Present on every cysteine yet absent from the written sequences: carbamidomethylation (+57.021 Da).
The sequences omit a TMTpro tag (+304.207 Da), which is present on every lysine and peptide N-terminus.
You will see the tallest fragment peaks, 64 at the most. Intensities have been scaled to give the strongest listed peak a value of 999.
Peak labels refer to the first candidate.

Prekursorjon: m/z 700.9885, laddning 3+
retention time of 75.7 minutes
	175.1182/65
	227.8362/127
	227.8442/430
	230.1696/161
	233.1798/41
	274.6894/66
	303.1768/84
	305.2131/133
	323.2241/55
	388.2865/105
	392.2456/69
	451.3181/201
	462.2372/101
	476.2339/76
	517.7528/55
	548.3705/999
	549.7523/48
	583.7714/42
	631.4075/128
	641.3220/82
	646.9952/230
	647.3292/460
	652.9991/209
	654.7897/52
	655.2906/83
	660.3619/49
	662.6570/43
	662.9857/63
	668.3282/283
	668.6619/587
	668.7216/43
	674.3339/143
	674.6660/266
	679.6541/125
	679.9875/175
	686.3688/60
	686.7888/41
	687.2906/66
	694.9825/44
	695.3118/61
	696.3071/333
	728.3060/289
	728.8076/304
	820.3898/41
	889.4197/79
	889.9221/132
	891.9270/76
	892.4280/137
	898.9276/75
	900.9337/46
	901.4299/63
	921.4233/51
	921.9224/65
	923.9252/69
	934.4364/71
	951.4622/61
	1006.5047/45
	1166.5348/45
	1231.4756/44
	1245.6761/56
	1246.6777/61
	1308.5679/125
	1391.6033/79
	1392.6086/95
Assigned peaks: 451.3181 is y1; 548.3705 is y2; 274.6894 is y2++; 951.4622 is b5; 476.2339 is b5++; 549.7523 is b6++; 686.7888 is b8++; 631.4075 is y3-H3PO4; 660.3619 is b3-NH3; 820.3898 is b4-NH3; 934.4364 is b5-NH3; 1308.5679 is b8-CH4SO; 728.3060 is b9-H3PO4++; 668.3282 is prec-H3PO4+++; 679.6541 is prec-CH4SO+++; 694.9825 is prec-H2O+++; 695.3118 is prec-NH3+++; 305.2131 is cleaved tag; 668.6619 is prec-H3PO4+++ iso1; 679.9875 is prec-CH4SO+++ iso1; 687.2906 is b8++ iso1; 728.8076 is b9-H3PO4++ iso1
Putative peptide: RSECNM(+15.99)CNT(+79.97)PK - firm, 99%
Modified residues: oxidation on M6 and phosphorylation on T9
Elemental formula: C68[13C]14H140N21[15N]4O30PS3
Precursor mass error: -0.6 ppm
Bond coverage: 5 of 10
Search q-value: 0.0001
Protein: Zinc finger Ran-binding domain-containing protein 2 (ZRANB2, O95218)
Residues: 82-92
Neutral mass: 2099.944 Da
Order not shown by the fragments: R1-N5, C7-N8

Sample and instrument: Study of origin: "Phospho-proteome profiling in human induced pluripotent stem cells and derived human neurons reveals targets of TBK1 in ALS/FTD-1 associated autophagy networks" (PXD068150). The biological material was derived from Homo sapiens. Conditions of this sample: method: TMTpro 18-plex, Orbitrap HCD MS2. Proteins were proteolysed with trypsin. Which fragmentation method? HCD.